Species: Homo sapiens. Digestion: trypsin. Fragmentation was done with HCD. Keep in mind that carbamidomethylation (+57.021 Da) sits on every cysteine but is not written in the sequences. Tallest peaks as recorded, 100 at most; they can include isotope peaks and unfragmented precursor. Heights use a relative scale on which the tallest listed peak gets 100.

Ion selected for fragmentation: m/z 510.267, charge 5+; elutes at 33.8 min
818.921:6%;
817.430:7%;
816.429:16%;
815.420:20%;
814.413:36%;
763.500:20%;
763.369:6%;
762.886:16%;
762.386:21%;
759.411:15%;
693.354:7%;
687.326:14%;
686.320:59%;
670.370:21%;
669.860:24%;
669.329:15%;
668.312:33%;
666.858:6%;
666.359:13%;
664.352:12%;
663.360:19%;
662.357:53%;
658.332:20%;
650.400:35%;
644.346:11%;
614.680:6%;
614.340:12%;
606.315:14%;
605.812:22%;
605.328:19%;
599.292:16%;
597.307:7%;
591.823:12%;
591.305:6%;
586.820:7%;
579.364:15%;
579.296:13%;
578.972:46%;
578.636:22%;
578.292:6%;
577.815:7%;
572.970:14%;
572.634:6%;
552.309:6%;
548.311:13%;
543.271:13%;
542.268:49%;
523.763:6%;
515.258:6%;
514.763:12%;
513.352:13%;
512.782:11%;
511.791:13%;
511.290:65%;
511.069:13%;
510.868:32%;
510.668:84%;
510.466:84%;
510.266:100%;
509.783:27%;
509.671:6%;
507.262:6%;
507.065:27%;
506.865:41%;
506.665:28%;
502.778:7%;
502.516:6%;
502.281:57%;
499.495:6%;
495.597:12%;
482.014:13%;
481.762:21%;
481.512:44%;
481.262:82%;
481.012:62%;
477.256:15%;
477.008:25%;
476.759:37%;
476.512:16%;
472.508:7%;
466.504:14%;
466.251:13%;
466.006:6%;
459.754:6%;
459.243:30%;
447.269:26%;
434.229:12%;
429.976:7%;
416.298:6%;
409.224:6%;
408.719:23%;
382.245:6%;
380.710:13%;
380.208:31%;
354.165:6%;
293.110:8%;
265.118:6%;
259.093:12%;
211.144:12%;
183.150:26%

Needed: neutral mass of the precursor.
With 1.00728 as the proton mass, (m/z − 1.00728) × 5 = 2546.299 Da.

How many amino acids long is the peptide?
It contains 24 residues.

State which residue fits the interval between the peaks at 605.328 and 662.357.
A difference of 57.029 is observed; it matches glycine (G), residue mass 57.021.

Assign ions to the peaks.
mz,ion
447.269,y4
548.311,y5 +T
605.328,y6 +G
662.357,y7 +G
759.411,y8 +P
380.208,y8++
408.719,y9++ +G
459.243,y10++ +T
523.763,y11++ +E
762.386,y14++ +WKY
818.921,y15++ +I
578.636,y16+++ +P
542.268,b5
599.292,b6 +G
686.320,b7 +S
814.413,b8 +K
512.782,b10++ +PI
605.812,b11++ +W
669.860,b12++ +K
644.346,y7-H2O
514.763,y11-H2O++
515.258,y11-NH3++
668.312,b7-H2O
597.307,b11-NH3++
506.665,p-H2O^5
506.865,p-NH3^5
510.266,p^5
183.150,internal-PI-CO
211.144,internal-PI
265.118,internal-YE-CO
293.110,internal-YE
380.710,y8++ 13C
409.224,y9++ 13C
507.065,p-NH3^5 13C
507.262,p-NH3^5 13C2
510.466,p^5 13C
510.668,p^5 13C2
510.868,p^5 13C3
543.271,b5 13C
606.315,b11++ 13C
663.360,y7 13C
687.326,b7 13C
762.886,y14++ 13C
815.420,b8 13C
816.429,b8 13C2
817.430,b8 13C3

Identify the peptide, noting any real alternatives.
GNRVDGSKPIWKYETGPGGTSRGK [confident, 99%]

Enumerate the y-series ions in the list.
y4, y5, y6, y7, y8, y9, y10, y11, y14, y15 and y16.

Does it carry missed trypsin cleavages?
Total missed: 3 (after R3, K12 and R22).

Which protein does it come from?
FMR1-interacting protein NUFIP2 (NUFIP2, Q7Z417), residues 270 to 293.